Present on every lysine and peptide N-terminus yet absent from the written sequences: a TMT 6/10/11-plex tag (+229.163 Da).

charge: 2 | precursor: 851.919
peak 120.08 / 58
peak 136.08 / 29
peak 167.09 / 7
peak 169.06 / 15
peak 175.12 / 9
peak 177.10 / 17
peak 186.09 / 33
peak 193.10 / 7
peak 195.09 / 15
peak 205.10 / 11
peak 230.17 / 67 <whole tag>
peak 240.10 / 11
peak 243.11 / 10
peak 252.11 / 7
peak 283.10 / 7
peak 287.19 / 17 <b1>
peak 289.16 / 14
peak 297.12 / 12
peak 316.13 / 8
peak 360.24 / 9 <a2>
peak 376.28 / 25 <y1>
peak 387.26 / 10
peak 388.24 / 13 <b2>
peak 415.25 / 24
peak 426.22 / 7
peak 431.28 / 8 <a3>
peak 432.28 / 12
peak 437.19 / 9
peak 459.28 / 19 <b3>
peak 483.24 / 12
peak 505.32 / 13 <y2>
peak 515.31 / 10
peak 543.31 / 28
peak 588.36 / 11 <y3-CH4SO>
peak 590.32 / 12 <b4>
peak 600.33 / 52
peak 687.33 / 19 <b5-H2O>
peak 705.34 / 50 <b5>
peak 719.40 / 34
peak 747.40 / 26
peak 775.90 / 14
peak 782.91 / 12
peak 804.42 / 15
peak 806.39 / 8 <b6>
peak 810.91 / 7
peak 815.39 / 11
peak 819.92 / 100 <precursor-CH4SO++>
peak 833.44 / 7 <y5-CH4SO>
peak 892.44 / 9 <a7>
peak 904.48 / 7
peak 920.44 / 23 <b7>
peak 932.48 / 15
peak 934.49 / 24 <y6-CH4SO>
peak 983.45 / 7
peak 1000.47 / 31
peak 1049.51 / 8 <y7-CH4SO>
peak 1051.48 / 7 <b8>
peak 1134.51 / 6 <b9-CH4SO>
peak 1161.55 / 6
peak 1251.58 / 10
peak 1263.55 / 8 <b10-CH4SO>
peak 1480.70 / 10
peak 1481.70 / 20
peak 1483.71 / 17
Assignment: GTAMDTNMM[Oxidation]EK
Confidence: 0.85
Modifications: oxidation on M9
Elemental formula: C63[13C]8H121N15[15N]2O24S3
Monoisotopic mass: 1701.8142 Da
Matched intensity: 41%
Backbone bonds with an ion: 10 of 10
Precursor neutral mass: 1701.823 Da
Residues whose order the peaks leave open: none

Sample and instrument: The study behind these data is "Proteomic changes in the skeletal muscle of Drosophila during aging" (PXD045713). The origin of the sample is Drosophila melanogaster. The sample: run type: fraction series; strain: w1118; material: thorax (skeletal muscle), male; mixed conditions: age 1 week and 8 weeks; fraction: 13. Proteins were digested with trypsin. Instrument and fragmentation method: Orbitrap Fusion, HCD.